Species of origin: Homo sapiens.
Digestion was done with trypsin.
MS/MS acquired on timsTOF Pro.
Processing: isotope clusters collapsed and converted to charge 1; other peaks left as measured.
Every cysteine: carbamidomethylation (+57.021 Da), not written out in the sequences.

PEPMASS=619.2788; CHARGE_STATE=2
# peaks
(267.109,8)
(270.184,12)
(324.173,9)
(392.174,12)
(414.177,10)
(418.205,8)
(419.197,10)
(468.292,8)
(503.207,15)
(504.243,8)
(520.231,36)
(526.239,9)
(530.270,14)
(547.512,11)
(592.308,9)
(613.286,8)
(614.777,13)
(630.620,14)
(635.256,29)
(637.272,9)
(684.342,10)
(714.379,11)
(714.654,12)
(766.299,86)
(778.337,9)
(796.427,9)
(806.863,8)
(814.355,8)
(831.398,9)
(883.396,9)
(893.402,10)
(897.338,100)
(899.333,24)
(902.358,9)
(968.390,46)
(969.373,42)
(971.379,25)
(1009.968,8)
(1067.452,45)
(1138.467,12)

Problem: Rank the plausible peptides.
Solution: VAVAMMDQGCR, 99%

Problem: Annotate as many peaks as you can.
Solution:
- 270.184: b3
- 392.174: y3
- 503.207: y4-NH3
- 520.231: y4
- 635.256: y5
- 766.299: y6
- 897.338: y7
- 968.390: y8
- 1067.452: y9
- 1138.467: y10

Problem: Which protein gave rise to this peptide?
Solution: Stabilin-1 (STAB1, Q9NY15), residues 378 to 388.

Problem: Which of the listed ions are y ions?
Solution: y3, y4, y5, y6, y7, y8, y9 and y10.

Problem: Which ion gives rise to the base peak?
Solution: At m/z 897.338: y7, corresponding to the last 7 residues (MMDQGCR), charge 1+.

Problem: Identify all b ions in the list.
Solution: b3.